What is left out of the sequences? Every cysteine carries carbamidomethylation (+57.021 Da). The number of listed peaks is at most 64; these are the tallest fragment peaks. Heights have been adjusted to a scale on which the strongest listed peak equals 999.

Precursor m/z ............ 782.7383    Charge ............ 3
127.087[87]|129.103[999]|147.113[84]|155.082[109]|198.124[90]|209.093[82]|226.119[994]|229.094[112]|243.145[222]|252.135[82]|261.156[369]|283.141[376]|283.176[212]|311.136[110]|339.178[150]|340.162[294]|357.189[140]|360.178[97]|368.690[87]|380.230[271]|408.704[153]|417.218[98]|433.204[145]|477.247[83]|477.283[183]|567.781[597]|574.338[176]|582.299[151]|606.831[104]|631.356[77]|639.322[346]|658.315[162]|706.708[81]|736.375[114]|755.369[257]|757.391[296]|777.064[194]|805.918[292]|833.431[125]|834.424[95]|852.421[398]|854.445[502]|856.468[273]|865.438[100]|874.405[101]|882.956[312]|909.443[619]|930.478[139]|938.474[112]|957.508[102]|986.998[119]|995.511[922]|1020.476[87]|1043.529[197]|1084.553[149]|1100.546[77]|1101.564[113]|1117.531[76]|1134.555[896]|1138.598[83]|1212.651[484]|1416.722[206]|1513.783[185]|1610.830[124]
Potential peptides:
1. GGNKPQGPPPPGKPQGPPPQGDNK (prob. 0.99)
Calculated monoisotopic mass: 2345.1876 Da | Precursor error: +2.3 ppm | Bond coverage: 16 of 23 | Taxon: Homo sapiens
Fragment assignments: 127.087 is int. GP-CO; 129.103 is y1-H2O; 147.113 is y1; 155.082 is int. GP; 198.124 is int. PQ-CO; 226.119 is int. PQ; 229.094 is b3; 243.145 is y2-H2O; 252.135 is int. GPP; 261.156 is y2; 283.141 is b6-NH3(2+); 283.176 is int. PGK; 339.178 is b4-H2O; 340.162 is b4-NH3; 357.189 is b4; 360.178 is b8-NH3(2+); 368.690 is b8(2+); 380.230 is int. PPGK; 408.704 is b9-NH3(2+); 417.218 is b9(2+); 433.204 is y4; 477.247 is int. PQGPP; 477.283 is int. PPPGK; 567.781 is y11(2+); 574.338 is int. PPPPGK; 582.299 is b6; 606.831 is b13(2+); 639.322 is b7; 658.315 is y6; 706.708 is y21(3+); 736.375 is b8; 755.369 is y7; 757.391 is y15(2+); 777.064 is p-NH3(3+); 805.918 is y16(2+); 833.431 is b9; 852.421 is y8; 854.445 is y17(2+); 882.956 is y18(2+); 909.443 is y9; 930.478 is b10; 938.474 is y19-NH3(2+); 957.508 is b20(2+); 986.998 is y20-NH3(2+); 995.511 is y20(2+); 1020.476 is y10-NH3; 1043.529 is b22(2+); 1084.553 is b12; 1100.546 is b23(2+); 1117.531 is y11-NH3; 1134.555 is y11; 1212.651 is b13; 1416.722 is y14; 1513.783 is y15; 1610.830 is y16

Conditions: Taxon: Homo sapiens. Sample details: material: stimulated saliva; extract: LysC and trypsin digest; method: nano-LC C18 reversed phase, Q Exactive HF, top12 DDA HCD. The peptide ions were fragmented by HCD.